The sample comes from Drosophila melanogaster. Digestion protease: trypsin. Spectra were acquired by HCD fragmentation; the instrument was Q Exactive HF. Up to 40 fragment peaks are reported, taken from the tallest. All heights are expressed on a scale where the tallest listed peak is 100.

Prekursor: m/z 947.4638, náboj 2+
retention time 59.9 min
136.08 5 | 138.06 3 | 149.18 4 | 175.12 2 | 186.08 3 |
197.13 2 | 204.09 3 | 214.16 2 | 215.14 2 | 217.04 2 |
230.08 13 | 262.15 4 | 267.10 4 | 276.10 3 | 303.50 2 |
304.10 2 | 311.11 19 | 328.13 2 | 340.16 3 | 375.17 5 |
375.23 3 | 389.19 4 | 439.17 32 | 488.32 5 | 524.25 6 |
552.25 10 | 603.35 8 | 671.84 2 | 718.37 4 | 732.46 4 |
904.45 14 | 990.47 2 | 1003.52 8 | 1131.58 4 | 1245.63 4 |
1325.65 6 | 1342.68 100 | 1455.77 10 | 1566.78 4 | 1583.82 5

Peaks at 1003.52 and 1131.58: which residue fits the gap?
The peaks are 128.06 apart, matching glutamine (Q) with residue mass 128.06.

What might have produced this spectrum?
{"YM[+15.9949]QLPNQVWDDIISR": "99%"}

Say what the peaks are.
  1342.68 y11
  439.17 b3
  311.11 b2
  904.45 y7
  1455.77 y12
  552.25 b4
  603.35 y5
  1003.52 y8
  524.25 a4
  1325.65 y11-NH3
  375.17 b3-CH4SO
  488.32 y4
  1583.82 y13
  136.08 imm. Y
  718.37 y6
  389.19 M[+15.9949]QL internal
  1566.78 y13-NH3
  262.15 y2
  1245.63 y10
  1131.58 y9
  375.23 y3
  276.10 M[+15.9949]Q internal
  340.16 PNQ internal
  671.84 y11 2+
  175.12 y1
  990.47 b8

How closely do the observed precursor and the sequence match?
With a calculated m/z of 947.4618, the error comes to +2.1 ppm.

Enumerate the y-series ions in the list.
y1, y2, y3, y4, y5, y6, y7, y8, y9, y10, y11, y12 and y13.

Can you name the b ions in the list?
b2, b3, b4 and b8.

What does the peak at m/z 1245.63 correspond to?
The ion at m/z 1245.63 is y10, corresponding to the last 10 residues (NQVWDDIISR), charge 1+.